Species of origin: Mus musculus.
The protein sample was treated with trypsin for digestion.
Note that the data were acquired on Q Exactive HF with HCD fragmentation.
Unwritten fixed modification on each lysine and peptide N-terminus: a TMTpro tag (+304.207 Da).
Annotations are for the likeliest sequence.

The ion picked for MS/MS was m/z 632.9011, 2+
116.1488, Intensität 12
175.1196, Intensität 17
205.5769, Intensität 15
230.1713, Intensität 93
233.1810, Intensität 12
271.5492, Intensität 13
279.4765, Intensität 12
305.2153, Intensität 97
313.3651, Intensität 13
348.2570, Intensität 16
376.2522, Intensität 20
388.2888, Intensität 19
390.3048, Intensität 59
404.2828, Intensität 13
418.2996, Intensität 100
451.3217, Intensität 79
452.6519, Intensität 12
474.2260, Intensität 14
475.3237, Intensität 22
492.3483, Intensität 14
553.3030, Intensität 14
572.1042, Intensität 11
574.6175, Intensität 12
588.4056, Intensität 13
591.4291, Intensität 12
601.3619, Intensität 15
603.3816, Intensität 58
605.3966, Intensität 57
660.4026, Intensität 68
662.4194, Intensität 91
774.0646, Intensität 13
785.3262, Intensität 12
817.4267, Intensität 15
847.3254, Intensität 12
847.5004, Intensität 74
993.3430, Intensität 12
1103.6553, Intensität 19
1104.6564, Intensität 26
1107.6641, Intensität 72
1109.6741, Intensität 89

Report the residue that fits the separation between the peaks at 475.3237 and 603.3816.
Difference 128.0579, in line with glutamine (Q) (residue mass 128.0586).

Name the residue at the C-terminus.
The residue is lysine (K).

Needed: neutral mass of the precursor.
It is 1263.788 Da, since (m/z − 1.00728) × 2 gives that value.

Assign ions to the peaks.
- 451.32: y1
- 605.40: y3
- 662.42: y4
- 847.50: y6
- 418.30: b1
- 475.32: b2
- 603.38: b3
- 660.40: b4
- 390.30: a1
- 305.22: whole tag

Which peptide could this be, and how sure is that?
LGQGPGK 0.90

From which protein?
Vascular non-inflammatory molecule 3 (Vnn3, Q9QZ25), residues 492 to 498.

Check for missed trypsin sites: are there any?
No site was missed.